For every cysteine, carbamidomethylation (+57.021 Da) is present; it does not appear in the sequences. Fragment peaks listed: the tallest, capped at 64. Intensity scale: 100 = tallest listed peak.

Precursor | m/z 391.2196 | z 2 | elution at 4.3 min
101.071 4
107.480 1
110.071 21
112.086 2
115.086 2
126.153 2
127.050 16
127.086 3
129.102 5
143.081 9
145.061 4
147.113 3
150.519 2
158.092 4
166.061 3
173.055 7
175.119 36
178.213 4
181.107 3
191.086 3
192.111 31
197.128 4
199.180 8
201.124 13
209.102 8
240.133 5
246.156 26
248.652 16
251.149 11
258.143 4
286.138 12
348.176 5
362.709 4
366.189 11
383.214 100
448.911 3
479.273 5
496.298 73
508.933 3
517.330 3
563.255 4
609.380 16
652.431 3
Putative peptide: GDLLHAR (99%)
Mods: none | Elemental formula: C33H56N12O10 | Calculated mass: 780.4242 Da | Intensity explained: 72% | Precursor neutral mass: 780.425 Da | Stretches of unproven order: none
Fragment matches: {"imm H": 110.07, "imm R-NH3": 112.09, "a2": 145.06, "y1-NH3": 158.09, "b2": 173.06, "y1": 175.12, "internal HA-CO": 181.11, "internal HA": 209.10, "y2": 246.16, "y4++": 248.65, "internal LH": 251.15, "a3": 258.14, "b3": 286.14, "y6++": 362.71, "y3-NH3": 366.19, "y3": 383.21, "y4-NH3": 479.27, "y4": 496.30, "y5": 609.38}

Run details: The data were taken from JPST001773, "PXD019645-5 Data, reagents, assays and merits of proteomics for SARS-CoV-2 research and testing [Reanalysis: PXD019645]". The digest was prepared with trypsin. Spectra from Orbitrap Fusion Lumos.